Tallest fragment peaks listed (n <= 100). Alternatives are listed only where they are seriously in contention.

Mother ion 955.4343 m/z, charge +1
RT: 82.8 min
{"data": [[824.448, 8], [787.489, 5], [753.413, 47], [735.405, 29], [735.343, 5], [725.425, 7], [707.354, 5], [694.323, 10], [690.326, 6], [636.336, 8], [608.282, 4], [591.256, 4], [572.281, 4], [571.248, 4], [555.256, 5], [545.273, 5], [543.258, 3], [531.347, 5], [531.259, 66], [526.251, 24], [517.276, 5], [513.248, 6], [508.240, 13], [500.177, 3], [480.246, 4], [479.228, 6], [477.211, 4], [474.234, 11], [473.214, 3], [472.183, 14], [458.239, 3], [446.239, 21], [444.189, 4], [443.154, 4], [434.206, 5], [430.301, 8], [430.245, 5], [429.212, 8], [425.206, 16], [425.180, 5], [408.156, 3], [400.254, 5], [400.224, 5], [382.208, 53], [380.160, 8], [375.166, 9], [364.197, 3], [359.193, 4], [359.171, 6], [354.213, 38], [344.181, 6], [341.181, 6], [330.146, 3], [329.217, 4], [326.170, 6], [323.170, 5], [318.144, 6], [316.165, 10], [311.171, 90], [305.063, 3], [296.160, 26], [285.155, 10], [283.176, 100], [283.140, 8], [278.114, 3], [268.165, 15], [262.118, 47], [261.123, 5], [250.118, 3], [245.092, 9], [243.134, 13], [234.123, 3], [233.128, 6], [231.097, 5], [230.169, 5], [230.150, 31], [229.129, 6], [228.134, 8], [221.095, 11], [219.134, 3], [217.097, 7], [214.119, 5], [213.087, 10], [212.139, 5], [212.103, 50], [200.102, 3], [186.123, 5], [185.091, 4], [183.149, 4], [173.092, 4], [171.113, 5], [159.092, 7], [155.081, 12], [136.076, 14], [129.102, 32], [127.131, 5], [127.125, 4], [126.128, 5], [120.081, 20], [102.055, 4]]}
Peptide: FNYPGGVAM
Confidence: very high
PTMs: none; Matched intensity: 16%; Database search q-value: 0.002; Protein match: Dol-P-Man:Man(7)GlcNAc(2)-PP-Dol alpha-1,6-mannosyltransferase (ALG12, Q9BV10); Position in protein: 368-376; Species: Homo sapiens; Precursor neutral mass: 954.427 Da; Order not shown by the fragments: F1-N2, G5-V7, A8-M9
Fragment ions: 120.08 imm. F, 136.08 imm. Y, 221.10 y2, 234.12 a2, 262.12 b2, 359.17 y4-H2O, 425.18 b3, 434.21 y5, 531.26 y6, 694.32 y7, 707.35 a7, 735.34 b7

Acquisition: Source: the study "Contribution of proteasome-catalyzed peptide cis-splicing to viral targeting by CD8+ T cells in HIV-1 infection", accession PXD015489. The sample was obtained from Homo sapiens. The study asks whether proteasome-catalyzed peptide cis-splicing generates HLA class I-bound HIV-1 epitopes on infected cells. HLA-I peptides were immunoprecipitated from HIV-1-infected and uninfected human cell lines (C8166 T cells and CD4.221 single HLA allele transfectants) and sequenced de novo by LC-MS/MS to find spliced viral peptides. The sample: strain: CD4.221 HLA-C*03:03 transfectant; material: B cell line cells; treatment: HIV-1 NL4-3 infection; extract: HLA class I-bound peptides (W6/32 immunoprecipitation). No protease was used to prepare these peptides. The measurements were made on Orbitrap Fusion Lumos.